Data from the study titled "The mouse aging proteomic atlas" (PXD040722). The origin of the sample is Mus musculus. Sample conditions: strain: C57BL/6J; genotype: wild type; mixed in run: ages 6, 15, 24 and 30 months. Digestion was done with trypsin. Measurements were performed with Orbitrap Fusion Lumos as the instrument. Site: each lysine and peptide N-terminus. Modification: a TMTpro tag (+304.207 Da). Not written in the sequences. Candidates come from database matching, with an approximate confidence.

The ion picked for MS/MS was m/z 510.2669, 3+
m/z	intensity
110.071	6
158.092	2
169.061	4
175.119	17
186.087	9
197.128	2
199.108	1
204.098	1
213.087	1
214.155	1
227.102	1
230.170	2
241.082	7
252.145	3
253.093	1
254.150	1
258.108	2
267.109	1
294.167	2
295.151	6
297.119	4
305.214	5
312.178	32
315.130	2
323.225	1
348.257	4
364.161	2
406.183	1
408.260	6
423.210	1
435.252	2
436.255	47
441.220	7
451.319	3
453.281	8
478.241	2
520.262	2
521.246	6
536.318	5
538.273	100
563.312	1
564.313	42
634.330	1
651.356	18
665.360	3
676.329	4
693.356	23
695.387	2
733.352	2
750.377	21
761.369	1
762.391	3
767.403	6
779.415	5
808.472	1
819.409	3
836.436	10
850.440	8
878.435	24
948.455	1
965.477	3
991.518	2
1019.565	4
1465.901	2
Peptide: MQEGQLPEHR
Conf.: secure, 99%
Alternatives: none found
Molecular formula: C58[13C]7H106N18[15N]2O20S
Theoretical neutral mass: 1527.7789 Da
Matched intensity: 88%
Protein match: Periplakin (Ppl, Q9R269)
Position in protein: 59-68
Species: Mus musculus
Residues whose order the peaks leave open: none
Explained peaks:
y1	175.12
y2	312.18
y3	441.22
y4	538.27
y5	651.36
y6	779.42
y7	836.44
y8	965.48
b1	436.26
b2	564.31
b3	693.36
b4	750.38
b5	878.44
b6	991.52
y1-NH3	158.09
y2-H2O	294.17
y2-NH3	295.15
y3-H2O	423.21
y4-H2O	520.26
y4-NH3	521.25
y5-NH3	634.33
y6-NH3	762.39
y7-NH3	819.41
y8-NH3	948.46
b3-NH3	676.33
b4-NH3	733.35
a1	408.26
a2	536.32
a3	665.36
a5	850.44
internal GQ	186.09
internal PE-CO	199.11
internal PE	227.10
internal QE	258.11
internal EH	267.11
internal QEG-H2O	297.12
internal QEG	315.13
internal PEH	364.16
Imm-H	110.07
cleaved tag	305.21